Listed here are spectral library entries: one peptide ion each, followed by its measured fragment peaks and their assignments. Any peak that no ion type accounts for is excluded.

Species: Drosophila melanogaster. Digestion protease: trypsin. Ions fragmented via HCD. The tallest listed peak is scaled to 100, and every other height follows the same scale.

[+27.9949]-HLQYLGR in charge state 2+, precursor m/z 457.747
110.072 , 90 imm. H
136.076 , 25 imm. Y
138.067 , 8 a1
166.062 , 100 b1
175.120 , 28 y1
232.141 , 10 y2
242.151 , 11 int. LQ
251.151 , 29 a2
261.136 , 10 b2-H2O
279.146 , 22 b2
345.225 , 12 y3
379.211 , 11 a3
407.204 , 9 b3
448.742 , 19 prec-H2O++
508.290 , 38 y4
619.321 , 17 y5-NH3
636.349 , 74 y5
749.433 , 35 y6
Confidence: fairly high, 90%